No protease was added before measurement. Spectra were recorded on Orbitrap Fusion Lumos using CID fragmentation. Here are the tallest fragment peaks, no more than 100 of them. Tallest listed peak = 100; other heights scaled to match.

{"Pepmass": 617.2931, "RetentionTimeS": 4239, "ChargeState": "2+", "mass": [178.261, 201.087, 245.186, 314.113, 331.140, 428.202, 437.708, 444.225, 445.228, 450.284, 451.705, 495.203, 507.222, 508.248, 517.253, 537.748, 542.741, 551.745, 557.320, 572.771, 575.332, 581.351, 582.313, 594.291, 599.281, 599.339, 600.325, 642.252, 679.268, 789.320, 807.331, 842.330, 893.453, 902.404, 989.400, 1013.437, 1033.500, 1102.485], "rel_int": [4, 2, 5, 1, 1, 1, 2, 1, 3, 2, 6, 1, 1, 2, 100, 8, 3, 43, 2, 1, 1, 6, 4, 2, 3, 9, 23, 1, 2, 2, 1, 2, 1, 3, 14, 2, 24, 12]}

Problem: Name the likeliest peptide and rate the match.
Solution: AEPEDHYFLL [almost certain, 99%]

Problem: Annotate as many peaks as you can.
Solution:
b2	201.09
y2	245.19
b8^2	495.20
y8-H2O^2	508.25
y8^2	517.25
b9-H2O^2	542.74
b9^2	551.75
y9-H2O^2	572.77
PEDHY internal	642.25
b6	679.27
PEDHYF internal	789.32
b7	842.33
b8	989.40
y8	1033.50
b9	1102.49

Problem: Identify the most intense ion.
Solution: m/z 517.253 is y8^2: the last 8 residues (PEDHYFLL), charge 2+.

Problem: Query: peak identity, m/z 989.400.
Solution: At m/z 989.400 the ion is b8, which denotes the first 8 residues (AEPEDHYF), charge 1+.

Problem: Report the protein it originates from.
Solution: Actin-related protein 3 (ACTR3, P61158), residues 103 to 112.